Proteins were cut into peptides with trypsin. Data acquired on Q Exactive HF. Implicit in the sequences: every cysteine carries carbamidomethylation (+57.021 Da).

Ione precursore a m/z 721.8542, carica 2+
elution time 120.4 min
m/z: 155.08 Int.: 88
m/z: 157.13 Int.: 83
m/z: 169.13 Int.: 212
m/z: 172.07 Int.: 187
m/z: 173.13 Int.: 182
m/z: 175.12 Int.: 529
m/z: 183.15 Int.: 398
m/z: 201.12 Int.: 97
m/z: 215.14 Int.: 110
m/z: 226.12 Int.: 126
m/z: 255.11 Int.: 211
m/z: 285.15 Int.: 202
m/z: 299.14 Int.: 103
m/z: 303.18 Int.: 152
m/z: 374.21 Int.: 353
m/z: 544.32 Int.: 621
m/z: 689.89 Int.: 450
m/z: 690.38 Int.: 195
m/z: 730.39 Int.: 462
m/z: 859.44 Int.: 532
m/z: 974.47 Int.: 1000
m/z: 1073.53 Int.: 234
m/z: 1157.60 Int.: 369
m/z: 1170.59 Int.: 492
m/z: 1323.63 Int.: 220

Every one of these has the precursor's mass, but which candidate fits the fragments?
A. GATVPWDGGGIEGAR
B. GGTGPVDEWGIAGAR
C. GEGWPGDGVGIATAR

B, i.e. GGTGPVDEWGIAGAR. Matching the b and y ions to the spectrum gives 2 for A, 9 for B and 1 for C.

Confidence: 98%
Labelled peaks:
- 155.08: int. GP
- 175.12: y1
- 255.11: b4-H2O
- 303.18: y3
- 374.21: y4
- 544.32: y6
- 730.39: y7
- 859.44: y8
- 974.47: y9
- 1073.53: y10
- 1170.59: y11